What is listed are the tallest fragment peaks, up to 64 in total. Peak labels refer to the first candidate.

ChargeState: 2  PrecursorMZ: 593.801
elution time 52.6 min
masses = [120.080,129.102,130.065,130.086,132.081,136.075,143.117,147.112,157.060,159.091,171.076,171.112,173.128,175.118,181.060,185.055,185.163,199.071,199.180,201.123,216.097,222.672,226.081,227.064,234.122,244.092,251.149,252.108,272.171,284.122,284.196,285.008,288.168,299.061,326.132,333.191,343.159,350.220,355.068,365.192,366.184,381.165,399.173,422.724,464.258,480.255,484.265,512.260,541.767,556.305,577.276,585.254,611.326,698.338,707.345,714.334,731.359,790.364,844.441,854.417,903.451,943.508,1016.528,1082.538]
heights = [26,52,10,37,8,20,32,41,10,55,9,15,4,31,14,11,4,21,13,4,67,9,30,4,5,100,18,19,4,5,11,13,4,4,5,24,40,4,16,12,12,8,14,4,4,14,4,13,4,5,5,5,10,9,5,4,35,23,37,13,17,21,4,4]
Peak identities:
120.080,imm F
129.102,y1-H2O
130.086,y1-NH3
147.112,y1
159.091,imm W
216.097,a2
226.081,b2-H2O
227.064,b2-NH3
244.092,b2
251.149,internal-LH
252.108,internal-HN
326.132,b3-NH3
333.191,y2
343.159,b3
350.220,internal-VLH
365.192,internal-LHN
366.184,y5^2+
399.173,internal-HNF
422.724,y6^2+
464.258,internal-VLHN
480.255,y3
512.260,internal-LHNF
577.276,y4-NH3
585.254,internal-HNFW
707.345,b6
714.334,y5-NH3
731.359,y5
844.441,y6
854.417,b7
943.508,y7
Proposed peptide: NEVLHNFWK
Chance of being right: 99%
Molecular formula: C56H79N15O14; Explained intensity: 66%; Backbone bonds with an ion: 6 of 8; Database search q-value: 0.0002; Organism: Mus musculus; Measured neutral mass: 1185.587 Da

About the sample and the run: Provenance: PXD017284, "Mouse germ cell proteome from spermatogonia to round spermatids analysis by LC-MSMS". Taxon: Mus musculus. Sample conditions: material: male germ cells; fraction: fraction 4. Enzyme used for proteolysis: trypsin. Fragment spectra were generated by HCD and measured on Q Exactive HF.